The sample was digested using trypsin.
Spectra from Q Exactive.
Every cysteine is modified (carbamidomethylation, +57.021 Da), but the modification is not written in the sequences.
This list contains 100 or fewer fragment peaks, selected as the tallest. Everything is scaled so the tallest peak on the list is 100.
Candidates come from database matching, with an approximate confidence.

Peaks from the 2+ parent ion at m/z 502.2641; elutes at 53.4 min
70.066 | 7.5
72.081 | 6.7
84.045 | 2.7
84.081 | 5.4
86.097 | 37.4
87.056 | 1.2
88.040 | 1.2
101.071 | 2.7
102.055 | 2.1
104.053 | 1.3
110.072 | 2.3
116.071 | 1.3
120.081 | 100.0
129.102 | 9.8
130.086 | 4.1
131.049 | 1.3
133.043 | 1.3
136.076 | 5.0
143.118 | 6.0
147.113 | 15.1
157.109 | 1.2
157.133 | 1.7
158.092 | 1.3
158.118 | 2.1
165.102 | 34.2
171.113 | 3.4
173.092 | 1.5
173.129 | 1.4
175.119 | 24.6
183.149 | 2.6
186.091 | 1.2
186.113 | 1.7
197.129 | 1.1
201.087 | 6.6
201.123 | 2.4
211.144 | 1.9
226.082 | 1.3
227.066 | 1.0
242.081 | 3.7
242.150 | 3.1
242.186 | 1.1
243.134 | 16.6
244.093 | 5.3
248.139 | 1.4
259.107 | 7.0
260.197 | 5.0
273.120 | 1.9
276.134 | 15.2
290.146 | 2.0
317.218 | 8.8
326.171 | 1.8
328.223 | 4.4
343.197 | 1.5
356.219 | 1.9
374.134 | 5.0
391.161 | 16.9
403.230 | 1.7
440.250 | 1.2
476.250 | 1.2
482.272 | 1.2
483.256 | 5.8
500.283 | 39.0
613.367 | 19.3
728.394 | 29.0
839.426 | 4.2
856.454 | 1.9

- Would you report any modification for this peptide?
  None.

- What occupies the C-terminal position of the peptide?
  Arginine, i.e. R.

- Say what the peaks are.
  175.119 y1 +R | 290.146 y2 +D | 403.230 y3 +I | 500.283 y4 +P | 613.367 y5 +I | 728.394 y6 +D | 856.454 y7 +Q | 276.134 b2 +FQ | 391.161 b3 +D | 157.109 y1-H2O | 158.092 y1-NH3 | 273.120 y2-NH3 | 482.272 y4-H2O | 483.256 y4-NH3 | 839.426 y7-NH3 | 259.107 b2-NH3 | 374.134 b3-NH3 | 248.139 a2 | 183.149 internal IP-CO | 211.144 internal IP | 244.093 internal QD | 326.171 internal DIP | 70.066 immonium P | 84.045 immonium Q-NH3 | 86.097 immonium L/I | 88.040 immonium D | 101.071 immonium Q | 120.081 immonium F

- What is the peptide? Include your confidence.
  FQDIPIDR
Confidence in the match: 99%
Not ruled out: none

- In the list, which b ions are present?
  b2 and b3.

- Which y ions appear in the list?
  y1, y2, y3, y4, y5, y6 and y7.